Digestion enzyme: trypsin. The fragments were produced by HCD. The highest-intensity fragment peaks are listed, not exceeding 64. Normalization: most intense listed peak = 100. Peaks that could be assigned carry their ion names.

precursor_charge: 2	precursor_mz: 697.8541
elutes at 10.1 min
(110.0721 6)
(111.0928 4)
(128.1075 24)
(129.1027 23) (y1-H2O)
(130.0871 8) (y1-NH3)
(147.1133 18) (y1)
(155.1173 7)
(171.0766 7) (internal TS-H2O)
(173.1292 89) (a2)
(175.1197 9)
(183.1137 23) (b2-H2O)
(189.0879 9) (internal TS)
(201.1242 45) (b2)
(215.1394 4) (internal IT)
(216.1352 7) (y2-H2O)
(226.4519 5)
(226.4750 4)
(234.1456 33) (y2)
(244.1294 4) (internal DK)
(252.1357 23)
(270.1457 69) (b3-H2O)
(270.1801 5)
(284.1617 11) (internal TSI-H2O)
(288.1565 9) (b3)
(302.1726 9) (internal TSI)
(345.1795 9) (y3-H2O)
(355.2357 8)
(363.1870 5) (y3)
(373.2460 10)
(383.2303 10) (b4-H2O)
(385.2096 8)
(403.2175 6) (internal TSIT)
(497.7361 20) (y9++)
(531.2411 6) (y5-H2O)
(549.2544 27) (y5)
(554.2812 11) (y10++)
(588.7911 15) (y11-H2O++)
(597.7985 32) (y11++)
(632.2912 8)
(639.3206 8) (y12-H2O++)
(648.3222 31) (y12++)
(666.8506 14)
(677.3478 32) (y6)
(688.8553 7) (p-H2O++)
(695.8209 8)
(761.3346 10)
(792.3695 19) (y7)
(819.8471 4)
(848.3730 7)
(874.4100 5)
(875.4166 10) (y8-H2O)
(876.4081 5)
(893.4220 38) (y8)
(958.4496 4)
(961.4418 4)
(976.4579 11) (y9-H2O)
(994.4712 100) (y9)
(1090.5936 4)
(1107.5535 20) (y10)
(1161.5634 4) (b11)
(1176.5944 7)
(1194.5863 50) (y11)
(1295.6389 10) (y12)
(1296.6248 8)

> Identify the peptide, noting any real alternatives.
VTSITTDKGEESK [secure, 99%]

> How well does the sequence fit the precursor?
The calculated m/z comes out at 697.8541, for an error of 0.0 ppm.